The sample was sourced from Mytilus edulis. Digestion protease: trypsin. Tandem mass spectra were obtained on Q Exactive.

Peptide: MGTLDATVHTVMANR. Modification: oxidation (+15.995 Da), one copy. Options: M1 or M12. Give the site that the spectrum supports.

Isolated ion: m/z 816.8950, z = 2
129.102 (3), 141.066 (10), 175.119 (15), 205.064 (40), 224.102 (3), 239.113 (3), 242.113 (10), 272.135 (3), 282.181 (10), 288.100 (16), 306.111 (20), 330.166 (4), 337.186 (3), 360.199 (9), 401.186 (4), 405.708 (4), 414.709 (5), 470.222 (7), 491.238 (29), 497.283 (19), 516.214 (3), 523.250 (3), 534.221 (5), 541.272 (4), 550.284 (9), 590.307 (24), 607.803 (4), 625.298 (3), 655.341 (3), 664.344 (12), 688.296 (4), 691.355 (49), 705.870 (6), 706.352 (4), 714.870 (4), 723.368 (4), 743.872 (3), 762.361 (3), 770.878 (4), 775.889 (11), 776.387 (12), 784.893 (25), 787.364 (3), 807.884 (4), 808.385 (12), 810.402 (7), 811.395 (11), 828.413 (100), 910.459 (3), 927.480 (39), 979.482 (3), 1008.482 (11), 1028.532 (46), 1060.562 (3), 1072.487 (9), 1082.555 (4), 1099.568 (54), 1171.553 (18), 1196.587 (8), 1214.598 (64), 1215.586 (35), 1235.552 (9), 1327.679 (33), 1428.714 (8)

The site of modification is M1; the peptide is M(+15.99)GTLDATVHTVMANR. The fragment evidence, y7 at 828.413, y10 at 1099.568 and y11 at 1214.598, agrees with M1 but not with M12.

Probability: 99%
Annotated peaks: 141.066: b2-CH4SO; 175.119: y1; 205.064: b2; 239.113: int HT; 242.113: b3-CH4SO; 272.135: y2-NH3; 288.100: b3-H2O; 306.111: b3; 330.166: int TLD; 360.199: y3; 401.186: b4-H2O; 405.708: y7-H2O^2; 414.709: y7^2; 470.222: b5-CH4SO; 491.238: y4; 516.214: b5-H2O; 534.221: b5; 550.284: y10^2; 590.307: y5; 607.803: y11^2; 655.341: y12-H2O^2; 664.344: y12^2; 688.296: b7-H2O; 691.355: y6; 705.870: y13-H2O^2; 706.352: y13-NH3^2; 714.870: y13^2; 784.893: p-CH4SO^2; 787.364: b8-H2O; 807.884: p-H2O^2; 808.385: p-NH3^2; 810.402: y7-H2O; 811.395: y7-NH3; 828.413: y7; 910.459: y8-NH3; 927.480: y8; 979.482: b10-CH4SO; 1028.532: y9; 1099.568: y10; 1196.587: y11-H2O; 1214.598: y11; 1327.679: y12; 1428.714: y13
Likely co-fragmented peptide: VSLVYGQM(+15.99)NEPPGAR [z=2] - 497.283: y5; 1008.482: b9; 1072.487: y10; 1235.552: y11